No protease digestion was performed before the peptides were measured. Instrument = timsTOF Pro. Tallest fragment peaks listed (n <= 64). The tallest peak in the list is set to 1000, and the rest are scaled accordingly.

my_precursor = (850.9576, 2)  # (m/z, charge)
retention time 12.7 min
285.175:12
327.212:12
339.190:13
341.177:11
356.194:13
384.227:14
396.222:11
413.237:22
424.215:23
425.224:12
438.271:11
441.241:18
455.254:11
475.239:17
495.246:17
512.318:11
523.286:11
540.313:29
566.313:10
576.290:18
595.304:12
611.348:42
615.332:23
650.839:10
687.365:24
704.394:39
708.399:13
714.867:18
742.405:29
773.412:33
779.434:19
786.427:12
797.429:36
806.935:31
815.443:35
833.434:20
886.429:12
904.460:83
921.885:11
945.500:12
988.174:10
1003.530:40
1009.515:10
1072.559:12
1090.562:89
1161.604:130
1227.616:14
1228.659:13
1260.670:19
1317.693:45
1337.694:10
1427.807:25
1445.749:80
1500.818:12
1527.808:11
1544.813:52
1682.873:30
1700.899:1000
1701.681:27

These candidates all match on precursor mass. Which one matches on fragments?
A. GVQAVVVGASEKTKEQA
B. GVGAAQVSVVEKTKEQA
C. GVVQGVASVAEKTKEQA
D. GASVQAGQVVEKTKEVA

Answer: C (GVVQGVASVAEKTKEQA). Matched b and y ions: 7 for A, 6 for B, 16 for C and 0 for D.

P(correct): 99%
Labelled peaks:
475.239,y4
576.290,y5
704.394,y6
833.434,y7
904.460,y8
1003.530,y9
1090.562,y10
1161.604,y11
1260.670,y12
1317.693,y13
1445.749,y14
1544.813,y15
384.227,b4
441.241,b5
540.313,b6
611.348,b7
742.405,b15^2
687.365,y6-NH3
1072.559,y10-H2O
650.839,y13-NH3^2
714.867,y14-NH3^2
1527.808,y15-NH3
424.215,b5-NH3
523.286,b6-NH3
779.434,b9-H2O
797.429,b16-H2O^2
512.318,a6
1700.899,precursor